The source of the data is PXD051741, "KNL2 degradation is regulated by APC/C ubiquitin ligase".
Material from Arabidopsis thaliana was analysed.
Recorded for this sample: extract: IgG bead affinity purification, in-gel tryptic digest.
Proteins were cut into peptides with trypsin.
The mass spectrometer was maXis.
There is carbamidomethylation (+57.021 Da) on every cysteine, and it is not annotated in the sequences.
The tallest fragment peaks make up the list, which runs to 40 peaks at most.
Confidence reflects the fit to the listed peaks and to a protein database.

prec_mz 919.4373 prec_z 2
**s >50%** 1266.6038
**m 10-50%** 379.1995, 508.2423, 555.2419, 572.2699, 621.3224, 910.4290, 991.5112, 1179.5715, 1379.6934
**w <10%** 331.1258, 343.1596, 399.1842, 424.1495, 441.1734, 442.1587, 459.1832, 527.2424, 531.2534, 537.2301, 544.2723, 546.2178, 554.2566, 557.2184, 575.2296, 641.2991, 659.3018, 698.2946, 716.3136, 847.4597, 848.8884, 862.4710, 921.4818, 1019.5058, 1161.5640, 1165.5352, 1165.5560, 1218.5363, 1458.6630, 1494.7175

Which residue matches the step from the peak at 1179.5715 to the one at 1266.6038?
Spacing 87.0323 -> serine (S), residue mass 87.0320.

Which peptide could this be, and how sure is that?
GATNDISGMEQILETMK
Confidence in the match: confident, 99%

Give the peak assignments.
331.1258 (int TND), 343.1596 (int NDI), 379.1995 (y3), 441.1734 (b5-H2O), 442.1587 (b5-NH3), 459.1832 (b5), 508.2423 (y4), 544.2723 (a6), 554.2566 (b6-H2O), 555.2419 (b6-NH3), 572.2699 (b6), 621.3224 (y5), 659.3018 (b7), 716.3136 (b8), 862.4710 (y7), 910.4290 (prec-H2O++), 991.5112 (y8), 1161.5640 (y10-H2O), 1179.5715 (y10), 1266.6038 (y11), 1379.6934 (y12), 1494.7175 (y13)

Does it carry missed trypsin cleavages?
None present.

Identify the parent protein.
Pentatricopeptide repeat-containing protein At1g80270, mitochondrial (At1g80270, Q9C977), residues 309 to 325; number of other genes with the same peptide: 1.

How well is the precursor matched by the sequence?
The error is +0.2 ppm, given a calculated m/z of 919.4372.

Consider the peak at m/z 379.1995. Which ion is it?
m/z 379.1995 represents y3, namely the last 3 residues (TMK), charge 1+.